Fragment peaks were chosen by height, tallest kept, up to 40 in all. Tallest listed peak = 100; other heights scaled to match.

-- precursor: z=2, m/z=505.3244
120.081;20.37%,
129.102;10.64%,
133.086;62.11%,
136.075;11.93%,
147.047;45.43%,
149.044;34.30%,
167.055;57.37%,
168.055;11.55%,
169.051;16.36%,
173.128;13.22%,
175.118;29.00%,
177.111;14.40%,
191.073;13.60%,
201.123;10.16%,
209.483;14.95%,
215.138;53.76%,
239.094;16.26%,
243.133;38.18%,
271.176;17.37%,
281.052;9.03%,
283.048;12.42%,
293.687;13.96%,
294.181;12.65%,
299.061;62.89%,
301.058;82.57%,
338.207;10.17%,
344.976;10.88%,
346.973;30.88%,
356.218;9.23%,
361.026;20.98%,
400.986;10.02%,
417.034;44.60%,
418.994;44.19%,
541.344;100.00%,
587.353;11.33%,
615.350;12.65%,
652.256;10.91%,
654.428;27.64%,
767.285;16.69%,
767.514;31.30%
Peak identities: {"y5": 541.344, "a2": 215.138, "b2": 243.133, "y7": 767.514, "y1": 175.118, "y6": 654.428, "y5^2": 271.176, "b3-18": 338.207, "b3": 356.218}
Call: EILLPLVGR
How sure: 98%
Mods: none | Chemical formula: C47H84N12O12 | Calculated monoisotopic mass: 1008.6332 Da | Share of listed intensity explained: 29% | Backbone bonds with an ion: 4 of 8 | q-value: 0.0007 | Observed mass: 1008.634 Da

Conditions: The digesting enzyme was trypsin. The measurements were made on Q Exactive HF.